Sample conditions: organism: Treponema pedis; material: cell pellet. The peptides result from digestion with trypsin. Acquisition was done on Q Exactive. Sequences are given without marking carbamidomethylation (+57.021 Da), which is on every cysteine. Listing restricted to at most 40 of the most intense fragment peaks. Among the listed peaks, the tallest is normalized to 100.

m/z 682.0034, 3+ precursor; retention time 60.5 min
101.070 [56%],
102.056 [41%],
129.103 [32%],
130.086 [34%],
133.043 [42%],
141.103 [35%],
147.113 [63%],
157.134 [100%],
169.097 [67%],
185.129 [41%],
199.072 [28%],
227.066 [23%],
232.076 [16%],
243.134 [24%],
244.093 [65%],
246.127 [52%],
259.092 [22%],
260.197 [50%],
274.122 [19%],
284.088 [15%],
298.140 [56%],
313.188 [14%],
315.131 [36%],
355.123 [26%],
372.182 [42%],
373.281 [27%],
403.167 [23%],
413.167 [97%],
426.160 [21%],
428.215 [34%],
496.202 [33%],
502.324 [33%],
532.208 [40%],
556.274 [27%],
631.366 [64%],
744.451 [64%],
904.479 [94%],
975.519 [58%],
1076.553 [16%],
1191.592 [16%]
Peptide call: ALQDGAPAEDTACIEELLK
Reliability: near certain, 99%
Chemical formula: C86H142N22O33S
Mass error: +2.6 ppm
Bond coverage: 13 of 18
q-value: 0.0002
Neutral mass: 2042.988 Da
Residues whose order the peaks leave open: A1-L2, G5-A6, P7-E9, D10-T11
Fragment assignments: 101.07 [imm. Q] | 102.06 [imm. E] | 129.10 [y1-18] | 130.09 [y1-17] | 133.04 [imm. C(cam)] | 141.10 [int. AP-28] | 147.11 [y1] | 157.13 [a2] | 169.10 [int. AP] | 185.13 [b2] | 232.08 [int. AC] | 243.13 [int. IE] | 244.09 [int. QD] | 246.13 [int. CI-28] | 259.09 [int. EE] | 260.20 [y2] | 274.12 [int. CI] | 298.14 [int. PAE] | 313.19 [b3] | 373.28 [y3] | 403.17 [int. CIE] | 413.17 [int. PAED] | 428.22 [b4] | 502.32 [y4] | 532.21 [int. CIEE] | 556.27 [b6] | 631.37 [y5] | 744.45 [y6] | 904.48 [y7] | 975.52 [y8] | 1191.59 [y10]